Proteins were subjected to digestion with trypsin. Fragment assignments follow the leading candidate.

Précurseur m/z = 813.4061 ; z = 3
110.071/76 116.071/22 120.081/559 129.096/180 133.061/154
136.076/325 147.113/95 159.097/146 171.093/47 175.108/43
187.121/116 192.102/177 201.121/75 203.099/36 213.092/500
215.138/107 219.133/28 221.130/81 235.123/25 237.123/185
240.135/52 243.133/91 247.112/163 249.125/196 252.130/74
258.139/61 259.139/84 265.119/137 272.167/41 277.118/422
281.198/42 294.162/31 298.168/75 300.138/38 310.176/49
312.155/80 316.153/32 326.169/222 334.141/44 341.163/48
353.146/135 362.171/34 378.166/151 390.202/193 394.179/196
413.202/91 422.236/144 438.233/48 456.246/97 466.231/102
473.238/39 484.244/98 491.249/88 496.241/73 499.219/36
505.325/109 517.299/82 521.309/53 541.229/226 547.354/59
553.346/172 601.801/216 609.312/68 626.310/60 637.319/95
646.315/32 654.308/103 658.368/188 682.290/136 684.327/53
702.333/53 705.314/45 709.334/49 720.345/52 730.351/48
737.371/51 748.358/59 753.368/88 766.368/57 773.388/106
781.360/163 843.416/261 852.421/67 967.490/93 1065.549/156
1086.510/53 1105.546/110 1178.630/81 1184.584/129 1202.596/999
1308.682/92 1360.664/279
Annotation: imm(H) 110.071, imm(F) 120.081, imm(Y) 136.076, y1 147.113, int. IS 201.121, int. EI-CO 215.138, int. TF-CO 221.130, a2 237.123, int. EI 243.133, int. TF 249.125, b2 265.119, int. FE 277.118, int. VPD 312.155, int. DIS 316.153, int. PDI 326.169, int. AFD 334.141, int. TFE 378.166, int. FEI 390.202, b3-H2O 394.179, int. PDIS 413.202, y3 422.236, int. TFEI 491.249, y4 521.309, b4 541.229, y10++ 601.801, y11++ 637.319, b5 654.308, y5 658.368, int. PNAFDH 682.290, y13++ 737.371, y6 773.388, y15++ 843.416, y9 1105.546, y10-H2O 1184.584, y10 1202.596, y12 1360.664
Peptide: YTFEIVPDISAPNAFDHVFQK
Confidence: almost certain
Other possibilities: none
PTMs: none | Calculated monoisotopic mass: 2437.1954 Da | Matched intensity: 58% | Cleavages seen: 14 of 20 | Measured neutral mass: 2437.196 Da